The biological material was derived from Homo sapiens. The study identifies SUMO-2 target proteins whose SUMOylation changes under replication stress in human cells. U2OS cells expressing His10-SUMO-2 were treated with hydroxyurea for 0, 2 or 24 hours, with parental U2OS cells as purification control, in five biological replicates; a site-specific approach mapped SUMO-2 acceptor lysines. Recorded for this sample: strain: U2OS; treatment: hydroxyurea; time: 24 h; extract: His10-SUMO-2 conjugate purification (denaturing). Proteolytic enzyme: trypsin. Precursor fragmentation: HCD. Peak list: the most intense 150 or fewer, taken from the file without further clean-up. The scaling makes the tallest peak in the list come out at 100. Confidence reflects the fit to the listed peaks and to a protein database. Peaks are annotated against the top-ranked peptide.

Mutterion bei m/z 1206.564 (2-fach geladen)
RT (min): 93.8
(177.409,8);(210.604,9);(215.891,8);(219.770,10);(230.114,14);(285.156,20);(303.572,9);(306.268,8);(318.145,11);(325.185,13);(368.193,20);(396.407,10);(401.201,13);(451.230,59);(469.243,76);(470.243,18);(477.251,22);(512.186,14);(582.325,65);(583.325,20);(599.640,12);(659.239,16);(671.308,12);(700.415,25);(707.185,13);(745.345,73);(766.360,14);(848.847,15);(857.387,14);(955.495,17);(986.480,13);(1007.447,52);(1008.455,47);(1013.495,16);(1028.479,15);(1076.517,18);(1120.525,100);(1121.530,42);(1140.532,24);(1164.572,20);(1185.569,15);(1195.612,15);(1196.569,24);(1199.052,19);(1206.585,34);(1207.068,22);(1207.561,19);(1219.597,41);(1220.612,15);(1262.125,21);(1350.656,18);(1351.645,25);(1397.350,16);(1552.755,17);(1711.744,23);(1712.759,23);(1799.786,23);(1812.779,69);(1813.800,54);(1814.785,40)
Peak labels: int(QT) 230.11 | b2 285.16 | b3-H2O 368.19 | b4-H2O 469.24 | b4-H2O M+1 470.24 | y4 477.25 | b5-H2O 582.33 | b5-H2O M+1 583.33 | y6 745.35 | y8 1007.45 | y8 M+1 1008.46 | y9 1120.53 | y9 M+1 1121.53 | y10 1219.60 | b13 1552.76 | y14 1711.74 | y14 M+1 1712.76 | y15 1812.78
Best candidate: [Carbamyl]-LQTTLTC[Carbamidomethyl]NSMVLFDHMGC[Carbamidomethyl]LK (confidence 99%)
Mods: carbamylation on the N-terminus, carbamidomethylation on C7 and carbamidomethylation on C18
Molecular formula: C101H166N28O32S4
Calculated monoisotopic mass: 2411.1106 Da
Intensity explained: 49%
Bonds covered: 9 of 19
Protein's organism: Homo sapiens